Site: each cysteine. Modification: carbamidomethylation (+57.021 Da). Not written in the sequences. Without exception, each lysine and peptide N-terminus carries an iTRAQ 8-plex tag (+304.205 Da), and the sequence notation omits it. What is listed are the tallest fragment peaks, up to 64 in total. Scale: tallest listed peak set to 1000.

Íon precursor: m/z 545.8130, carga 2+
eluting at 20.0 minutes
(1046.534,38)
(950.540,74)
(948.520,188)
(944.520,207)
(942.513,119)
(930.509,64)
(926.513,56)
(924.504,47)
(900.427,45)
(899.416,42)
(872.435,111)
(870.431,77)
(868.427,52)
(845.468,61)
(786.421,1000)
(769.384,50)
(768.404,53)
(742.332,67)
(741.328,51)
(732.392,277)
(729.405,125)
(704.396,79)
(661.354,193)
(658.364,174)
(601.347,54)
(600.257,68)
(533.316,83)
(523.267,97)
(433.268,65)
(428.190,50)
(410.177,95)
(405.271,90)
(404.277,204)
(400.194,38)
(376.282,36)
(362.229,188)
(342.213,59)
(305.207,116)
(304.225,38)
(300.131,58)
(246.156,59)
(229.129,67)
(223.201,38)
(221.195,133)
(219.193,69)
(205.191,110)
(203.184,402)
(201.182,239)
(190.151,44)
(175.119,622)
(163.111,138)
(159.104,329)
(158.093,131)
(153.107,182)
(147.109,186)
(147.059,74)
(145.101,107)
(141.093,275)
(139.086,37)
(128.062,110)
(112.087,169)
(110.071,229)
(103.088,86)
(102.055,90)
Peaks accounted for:
| m/z | ion |
|---|---|
| 112.087 | imm(R-NH3) |
| 158.093 | y1-NH3+ |
| 175.119 | y1+ |
| 229.129 | y2-NH3+ |
| 246.156 | y2+ |
| 342.213 | y3-NH3+ |
| 362.229 | b1+ |
| 405.271 | a2+ |
| 433.268 | b2+ |
| 601.347 | y7+ |
| 658.364 | y8+ |
| 661.354 | b6+ |
| 704.396 | a7+ |
| 729.405 | y9+ |
| 732.392 | b7+ |
| 845.468 | b8+ |
Rank 1: GAGGGGALAR
Certainty: 0.99
Intensity explained: 28%; Bonds covered: 7 of 9; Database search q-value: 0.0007; Protein: Latent-transforming growth factor beta-binding protein 3 (LTBP3, A0A452FUD2); Residues: 47-56; Organism: Capra hircus; Observed mass: 1089.611 Da; Residues whose order the peaks leave open: none

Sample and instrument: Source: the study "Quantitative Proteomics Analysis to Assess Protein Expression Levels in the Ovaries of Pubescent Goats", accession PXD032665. The biological source of the sample is Capra hircus. Recorded for this sample: strain: Anhui white goat; material: ovary; itraq mix: prepubertal and pubertal ovaries. The peptides result from digestion with trypsin. The peptides were measured on Q Exactive HF.